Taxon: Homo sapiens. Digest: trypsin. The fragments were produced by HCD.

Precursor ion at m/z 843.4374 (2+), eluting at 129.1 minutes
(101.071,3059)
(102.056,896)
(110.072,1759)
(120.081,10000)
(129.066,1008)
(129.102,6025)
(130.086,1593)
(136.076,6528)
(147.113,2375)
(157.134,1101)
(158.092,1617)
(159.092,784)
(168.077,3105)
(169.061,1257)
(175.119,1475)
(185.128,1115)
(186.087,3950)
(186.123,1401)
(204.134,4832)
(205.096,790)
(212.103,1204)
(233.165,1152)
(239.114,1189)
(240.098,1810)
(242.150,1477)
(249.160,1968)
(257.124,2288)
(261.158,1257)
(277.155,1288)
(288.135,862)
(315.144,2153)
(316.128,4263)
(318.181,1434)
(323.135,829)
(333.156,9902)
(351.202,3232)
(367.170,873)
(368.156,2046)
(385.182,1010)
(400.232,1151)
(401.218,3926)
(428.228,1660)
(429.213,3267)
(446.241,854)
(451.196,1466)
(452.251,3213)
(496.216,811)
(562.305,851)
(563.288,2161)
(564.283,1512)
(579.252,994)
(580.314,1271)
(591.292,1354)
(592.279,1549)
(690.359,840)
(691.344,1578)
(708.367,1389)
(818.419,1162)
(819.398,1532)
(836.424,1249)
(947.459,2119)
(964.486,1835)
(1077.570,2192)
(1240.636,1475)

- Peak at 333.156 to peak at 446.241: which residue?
  The spacing of 113.085 matches leucine or isoleucine (L/I), whose residue mass is 113.084.

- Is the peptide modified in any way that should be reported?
  Modifications to report: none.

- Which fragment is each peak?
  y1 +K 147.11, y2 +G 204.13, y3 +F 351.20, y4 +T 452.25, y5 +Q 580.31, y6 +Q 708.37, y7 +Q 836.42, y8 +Q 964.49, y9 +L 1077.57, y10 +Y 1240.64, b2 +QG 186.09, b3 +F 333.16, b4 +L 446.24, y1-H2O 129.10, y1-NH3 130.09, y2-H2O 186.12, y5-NH3 563.29, y6-H2O 690.36, y6-NH3 691.34, y7-H2O 818.42, y7-NH3 819.40, y8-NH3 947.46, b2-H2O 168.08, b2-NH3 169.06, b3-H2O 315.14, b3-NH3 316.13, b4-H2O 428.23, b4-NH3 429.21, b5-H2O 591.29, b5-NH3 592.28, a1 101.07, a2 158.09, internal GF 205.10, internal FL-CO 233.17, internal LQ 242.15, internal LY-CO 249.16, internal QQ 257.12, internal FL 261.16, internal LY 277.16, internal GFL 318.18, internal QQQ 385.18, immonium F 120.08, immonium Y 136.08

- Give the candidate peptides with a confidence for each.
  * QGFLYLQQQQTFGK | 0.99